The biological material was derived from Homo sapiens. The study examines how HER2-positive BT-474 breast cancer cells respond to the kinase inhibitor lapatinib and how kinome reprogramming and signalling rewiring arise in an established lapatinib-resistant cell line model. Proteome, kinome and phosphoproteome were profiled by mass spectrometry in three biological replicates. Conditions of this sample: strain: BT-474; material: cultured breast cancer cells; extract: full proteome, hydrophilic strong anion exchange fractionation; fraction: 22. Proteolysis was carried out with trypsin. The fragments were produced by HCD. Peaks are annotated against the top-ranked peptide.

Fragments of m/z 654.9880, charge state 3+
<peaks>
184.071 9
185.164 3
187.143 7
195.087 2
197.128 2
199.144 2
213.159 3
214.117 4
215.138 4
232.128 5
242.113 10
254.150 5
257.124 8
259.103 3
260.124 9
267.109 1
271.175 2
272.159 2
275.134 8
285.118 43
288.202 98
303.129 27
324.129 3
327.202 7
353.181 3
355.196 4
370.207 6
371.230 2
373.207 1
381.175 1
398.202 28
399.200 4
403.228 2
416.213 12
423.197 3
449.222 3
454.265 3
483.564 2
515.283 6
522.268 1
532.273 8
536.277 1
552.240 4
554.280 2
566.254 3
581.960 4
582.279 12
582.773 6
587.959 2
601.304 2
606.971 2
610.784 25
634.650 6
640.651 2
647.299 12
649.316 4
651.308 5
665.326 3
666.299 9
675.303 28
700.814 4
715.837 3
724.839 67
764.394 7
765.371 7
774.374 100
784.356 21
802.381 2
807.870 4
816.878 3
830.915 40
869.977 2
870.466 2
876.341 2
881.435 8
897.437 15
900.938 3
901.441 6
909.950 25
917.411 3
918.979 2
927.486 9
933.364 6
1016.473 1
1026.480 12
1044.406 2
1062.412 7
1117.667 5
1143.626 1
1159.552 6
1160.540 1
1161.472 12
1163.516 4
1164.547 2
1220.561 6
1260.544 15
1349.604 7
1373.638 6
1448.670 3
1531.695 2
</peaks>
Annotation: {"288.202": "y2+ +IR", "403.228": "y3+ +D", "532.273": "y4+ +E", "647.299": "y5+ +D", "784.356": "y6+ +H", "897.437": "y7+ +L", "449.222": "y7++", "1026.480": "y8+ +E", "582.279": "y9++ +H", "1220.561": "y10+ +G", "610.784": "y10++", "1349.604": "y11+ +E", "675.303": "y11++", "1448.670": "y12+ +V", "724.839": "y12++", "774.374": "y13++ +V", "830.915": "y14++ +I", "554.280": "y14+++", "881.435": "y15++ +T", "587.959": "y15+++", "909.950": "y16++ +G", "606.971": "y16+++", "303.129": "b3+ +(carb)-TGT", "416.213": "b4+ +I", "515.283": "b5+ +V", "271.175": "y2-NH3+", "666.299": "y11-H2O++", "715.837": "y12-H2O++", "765.371": "y13-H2O++", "900.938": "y16-H2O++", "901.441": "y16-NH3++", "184.071": "b2-H2O+", "285.118": "b3-H2O+", "398.202": "b4-H2O+", "275.134": "a3+", "649.316": "prec-NH3+++", "185.164": "internal IV-CO", "187.143": "internal TI-CO", "195.087": "internal GH", "197.128": "internal TI-H2O", "199.144": "internal VV", "213.159": "internal IV", "215.138": "internal TI", "254.150": "internal GTI-H2O", "267.109": "internal HE", "272.159": "internal GTI", "324.129": "internal EGH", "371.230": "internal GTIV", "423.197": "internal VEGH"}
Proposed peptide: (carb)-TGTIVVEGHELHDEDIR (almost certain, 99%)
Mods: carbamylation on the N-terminus | Molecular formula: C82H131N25O31 | Calculated monoisotopic mass: 1961.9443 Da | Mass error: -1.1 ppm | Share of listed intensity explained: 77% | Organism: Homo sapiens